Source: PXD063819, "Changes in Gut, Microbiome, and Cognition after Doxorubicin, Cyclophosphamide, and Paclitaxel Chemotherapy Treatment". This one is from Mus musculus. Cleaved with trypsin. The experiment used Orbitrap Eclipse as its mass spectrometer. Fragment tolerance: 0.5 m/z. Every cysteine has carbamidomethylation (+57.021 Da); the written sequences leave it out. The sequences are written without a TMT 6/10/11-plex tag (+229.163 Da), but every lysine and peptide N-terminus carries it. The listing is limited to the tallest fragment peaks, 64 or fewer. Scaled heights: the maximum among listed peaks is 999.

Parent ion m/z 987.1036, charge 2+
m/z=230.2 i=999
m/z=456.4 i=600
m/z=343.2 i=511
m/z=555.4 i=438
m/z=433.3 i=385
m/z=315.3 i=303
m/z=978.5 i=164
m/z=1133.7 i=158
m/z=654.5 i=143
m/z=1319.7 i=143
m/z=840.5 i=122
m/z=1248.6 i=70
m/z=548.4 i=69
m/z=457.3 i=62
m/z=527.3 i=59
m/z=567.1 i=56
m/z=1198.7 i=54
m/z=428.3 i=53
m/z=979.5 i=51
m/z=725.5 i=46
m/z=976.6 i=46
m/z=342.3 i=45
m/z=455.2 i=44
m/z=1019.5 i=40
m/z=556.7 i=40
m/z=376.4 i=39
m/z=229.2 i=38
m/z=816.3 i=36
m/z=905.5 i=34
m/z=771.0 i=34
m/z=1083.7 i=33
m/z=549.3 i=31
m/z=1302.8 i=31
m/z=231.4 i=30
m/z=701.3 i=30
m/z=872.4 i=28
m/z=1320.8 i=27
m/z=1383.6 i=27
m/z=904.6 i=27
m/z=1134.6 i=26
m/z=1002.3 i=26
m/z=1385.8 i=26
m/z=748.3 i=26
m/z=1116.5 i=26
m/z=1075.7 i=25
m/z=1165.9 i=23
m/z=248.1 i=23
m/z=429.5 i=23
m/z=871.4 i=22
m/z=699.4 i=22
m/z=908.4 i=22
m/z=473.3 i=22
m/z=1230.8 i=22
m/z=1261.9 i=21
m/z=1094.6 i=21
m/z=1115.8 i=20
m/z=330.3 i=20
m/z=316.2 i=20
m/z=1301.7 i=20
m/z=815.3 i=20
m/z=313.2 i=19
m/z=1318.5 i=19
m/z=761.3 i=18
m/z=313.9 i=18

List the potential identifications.
ILVVADNNKDGK
How sure: confident
Also possible: nothing close

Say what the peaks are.
315.3 a(1), 343.2 b(1), 376.4 y(1), 428.3 a(2), 433.3 y(2), 456.4 b(2), 457.3 b(2)+i, 548.4 y(3), 549.3 y(3)+i, 555.4 b(3), 654.5 b(4), 725.5 b(5), 840.5 b(6), 905.5 y(4), 978.5 p-H2O²⁺, 1019.5 y(5), 1115.8 y(6)-H2O, 1133.7 y(6), 1134.6 y(6)+i, 1301.7 y(8)-H2O, 1302.8 y(8)-NH3, 1319.7 y(8), 1320.8 y(8)+i

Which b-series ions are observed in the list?
b1, b2, b3, b4, b5 and b6.

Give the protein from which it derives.
Plastin-1 (Pls1, Q3V0K9), residues 59 to 70.